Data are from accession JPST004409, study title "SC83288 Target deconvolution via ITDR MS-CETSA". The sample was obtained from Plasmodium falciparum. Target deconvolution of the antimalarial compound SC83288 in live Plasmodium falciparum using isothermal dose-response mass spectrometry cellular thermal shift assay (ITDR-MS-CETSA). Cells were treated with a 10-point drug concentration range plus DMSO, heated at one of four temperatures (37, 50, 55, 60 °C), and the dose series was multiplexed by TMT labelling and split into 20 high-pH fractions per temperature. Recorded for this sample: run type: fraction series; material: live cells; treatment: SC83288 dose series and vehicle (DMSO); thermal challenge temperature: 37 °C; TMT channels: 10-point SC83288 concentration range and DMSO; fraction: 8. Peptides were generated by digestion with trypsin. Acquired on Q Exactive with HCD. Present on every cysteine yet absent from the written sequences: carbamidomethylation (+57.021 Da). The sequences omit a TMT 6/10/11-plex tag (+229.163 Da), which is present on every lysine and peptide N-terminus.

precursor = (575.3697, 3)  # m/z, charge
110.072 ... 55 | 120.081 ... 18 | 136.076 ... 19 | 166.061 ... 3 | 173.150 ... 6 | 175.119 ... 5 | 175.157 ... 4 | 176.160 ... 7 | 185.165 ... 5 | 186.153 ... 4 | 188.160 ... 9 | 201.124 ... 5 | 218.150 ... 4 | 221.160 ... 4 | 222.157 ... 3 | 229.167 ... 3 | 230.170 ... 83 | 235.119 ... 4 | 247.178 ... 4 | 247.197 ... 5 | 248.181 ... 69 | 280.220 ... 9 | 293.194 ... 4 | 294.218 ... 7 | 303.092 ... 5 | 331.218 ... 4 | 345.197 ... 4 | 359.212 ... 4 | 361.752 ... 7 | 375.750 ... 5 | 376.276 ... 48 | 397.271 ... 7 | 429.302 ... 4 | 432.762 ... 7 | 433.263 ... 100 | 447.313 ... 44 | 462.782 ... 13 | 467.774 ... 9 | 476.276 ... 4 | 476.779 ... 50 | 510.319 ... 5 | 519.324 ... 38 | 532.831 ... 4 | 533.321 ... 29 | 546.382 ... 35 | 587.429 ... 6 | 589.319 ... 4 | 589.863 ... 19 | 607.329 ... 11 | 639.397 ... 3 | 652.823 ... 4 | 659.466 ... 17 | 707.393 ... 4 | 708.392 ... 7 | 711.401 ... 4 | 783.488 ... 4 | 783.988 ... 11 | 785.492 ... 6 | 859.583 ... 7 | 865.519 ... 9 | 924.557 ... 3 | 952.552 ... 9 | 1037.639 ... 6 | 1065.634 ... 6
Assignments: Imm-Y at 136.076; internal SI at 201.124; tag ion at 230.170; b1++ at 294.218; b2++ at 375.750; y1 at 376.276; y2-H2O at 429.302; b3++ at 433.263; y2 at 447.313; b4-H2O++ at 467.774; b4++ at 476.779; b5++ at 533.321; y3 at 546.382; b1 at 587.429; b6++ at 589.863; b7++ at 639.397; y4 at 659.466; y6 at 859.583; b3 at 865.519; a4 at 924.557; b4 at 952.552; a5 at 1037.639; b5 at 1065.634
Possible identities:
* KYDSIIVAK - 0.99
Share of listed intensity explained: 58%; Bond coverage: 8 of 8; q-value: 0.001; Protein's organism: Plasmodium falciparum; Residues the ladder does not order: none